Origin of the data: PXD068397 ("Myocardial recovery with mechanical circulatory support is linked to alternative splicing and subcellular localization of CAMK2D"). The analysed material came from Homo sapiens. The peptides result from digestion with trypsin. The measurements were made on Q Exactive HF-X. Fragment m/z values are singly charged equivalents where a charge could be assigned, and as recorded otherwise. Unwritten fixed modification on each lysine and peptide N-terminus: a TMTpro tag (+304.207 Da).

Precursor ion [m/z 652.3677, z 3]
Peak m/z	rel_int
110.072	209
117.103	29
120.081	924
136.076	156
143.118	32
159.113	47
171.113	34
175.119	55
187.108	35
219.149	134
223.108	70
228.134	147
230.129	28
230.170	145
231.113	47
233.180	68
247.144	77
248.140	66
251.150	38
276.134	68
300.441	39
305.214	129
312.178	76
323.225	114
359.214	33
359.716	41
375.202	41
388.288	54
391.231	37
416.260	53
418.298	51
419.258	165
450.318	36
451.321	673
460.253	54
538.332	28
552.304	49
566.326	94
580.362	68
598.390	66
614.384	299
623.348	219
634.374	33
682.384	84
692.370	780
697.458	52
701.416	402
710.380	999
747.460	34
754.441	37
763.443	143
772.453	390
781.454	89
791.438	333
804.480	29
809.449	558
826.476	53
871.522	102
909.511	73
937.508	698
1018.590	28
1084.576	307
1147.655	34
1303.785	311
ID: NFGSVQFVASYK
Confidence: 0.99
Alternatives: none in contention
PTMs: only the fixed ones
Theoretical neutral mass: 1954.0809 Da
Mass error: +0.2 ppm
Explained intensity: 79%
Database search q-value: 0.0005
Observed mass: 1954.081 Da
Residues the ladder does not order: none
Interpreted peaks: 451.32 = y1 +K, 614.38 = y2 +Y, 701.42 = y3 +S, 772.45 = y4 +A, 871.52 = y5 +V, 1018.59 = y6 +F, 419.26 = b1 +N, 566.33 = b2 +F, 623.35 = b3 +G, 710.38 = b4 +S, 809.45 = b5 +V, 937.51 = b6 +Q, 1084.58 = b7 +F, 754.44 = y4-18, 692.37 = b4-18, 791.44 = b5-18, 538.33 = a2, 682.38 = a4, 781.45 = a5, 909.51 = a6, 143.12 = internal-VA-28, 159.11 = internal-SV-28, 171.11 = internal-VA, 187.11 = internal-SV, 219.15 = internal-FV-28, 228.13 = internal-VQ, 247.14 = internal-FV, 248.14 = internal-QF-28, 276.13 = internal-QF, 375.20 = internal-VQF, 120.08 = imm. F, 136.08 = imm. Y, 305.21 = intact tag